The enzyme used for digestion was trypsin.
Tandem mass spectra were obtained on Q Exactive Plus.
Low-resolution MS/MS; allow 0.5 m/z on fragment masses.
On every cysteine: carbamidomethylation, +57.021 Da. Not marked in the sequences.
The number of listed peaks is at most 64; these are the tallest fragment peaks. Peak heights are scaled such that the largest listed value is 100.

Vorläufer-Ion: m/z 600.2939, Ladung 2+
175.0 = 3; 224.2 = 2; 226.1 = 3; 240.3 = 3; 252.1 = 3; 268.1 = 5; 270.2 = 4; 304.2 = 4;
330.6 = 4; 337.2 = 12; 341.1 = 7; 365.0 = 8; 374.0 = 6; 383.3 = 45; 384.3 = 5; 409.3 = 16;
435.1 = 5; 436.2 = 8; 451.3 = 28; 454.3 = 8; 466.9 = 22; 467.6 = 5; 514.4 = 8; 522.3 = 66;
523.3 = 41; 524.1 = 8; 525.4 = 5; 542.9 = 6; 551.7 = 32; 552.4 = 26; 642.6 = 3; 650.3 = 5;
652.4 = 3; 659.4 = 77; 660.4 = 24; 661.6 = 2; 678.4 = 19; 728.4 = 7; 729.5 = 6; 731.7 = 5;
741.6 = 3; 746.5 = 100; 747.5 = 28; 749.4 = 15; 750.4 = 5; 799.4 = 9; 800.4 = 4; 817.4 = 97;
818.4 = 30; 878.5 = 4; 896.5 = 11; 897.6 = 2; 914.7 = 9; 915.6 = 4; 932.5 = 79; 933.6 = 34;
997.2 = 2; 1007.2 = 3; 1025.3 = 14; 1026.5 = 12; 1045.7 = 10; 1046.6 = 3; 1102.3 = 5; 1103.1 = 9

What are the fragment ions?
y1+ (175.0), y2+ (304.2), y3+ (451.3), y4+ (522.3), y5+ (659.4), y6+ (746.5), y7+ (817.4), y7++ (409.3), y8+ (932.5), y8++ (466.9), y9+ (1045.7), y10++ (551.7), b3+ (268.1), b4+ (383.3), b5+ (454.3), b7+ (678.4), b8+ (749.4), b9+ (896.5), y6-H2O+ (728.4), y6-H2O++ (365.0), y7-H2O+ (799.4), y9-H2O++ (514.4), b9-H2O+ (878.5), a3+ (240.3), b4+ 13C (384.3), y6+ 13C (747.5), b8+ 13C (750.4), y7+ 13C (818.4), b9+ 13C (897.6), y8+ 13C (933.6), y9+ 13C (1046.6)

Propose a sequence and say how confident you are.
PGIDASHAFER - near certain